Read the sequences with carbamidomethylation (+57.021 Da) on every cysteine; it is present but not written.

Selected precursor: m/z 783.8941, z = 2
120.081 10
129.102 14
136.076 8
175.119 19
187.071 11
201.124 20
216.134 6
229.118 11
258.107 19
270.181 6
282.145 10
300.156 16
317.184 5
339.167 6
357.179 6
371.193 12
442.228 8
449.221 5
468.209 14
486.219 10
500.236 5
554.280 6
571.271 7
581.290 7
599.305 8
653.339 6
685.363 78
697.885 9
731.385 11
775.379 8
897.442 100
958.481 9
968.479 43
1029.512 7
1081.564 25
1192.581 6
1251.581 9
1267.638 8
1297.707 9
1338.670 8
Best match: EVAGELAPDPLNADR
ID confidence: 0.99
Modified residues: none | Error: +3.3 ppm | Intensity explained: 76% | Cleavages seen: 8 of 14 | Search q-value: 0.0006
What each peak is:
  175.119 y(1)
  187.071 int GE
  201.124 a(2)
  229.118 b(2)
  258.107 int AGE
  282.145 b(3)-18
  300.156 b(3)
  339.167 b(4)-18
  357.179 b(4)
  371.193 int AGEL
  449.221 y(8)^2
  468.209 b(5)-18
  486.219 b(5)
  581.290 b(6)-18
  599.305 b(6)
  685.363 y(6)
  775.379 p-17^2
  897.442 y(8)
  968.479 y(9)
  1081.564 y(10)
  1267.638 y(12)
  1338.670 y(13)

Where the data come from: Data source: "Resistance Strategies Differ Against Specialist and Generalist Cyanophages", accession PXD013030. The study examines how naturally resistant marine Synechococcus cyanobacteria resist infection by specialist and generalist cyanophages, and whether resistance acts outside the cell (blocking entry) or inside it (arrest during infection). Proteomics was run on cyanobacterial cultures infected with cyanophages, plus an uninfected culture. Sample conditions: organism: Synechococcus; treatment: cyanophage infection. The protease here was trypsin. MS/MS on Q Exactive, fragmentation by HCD.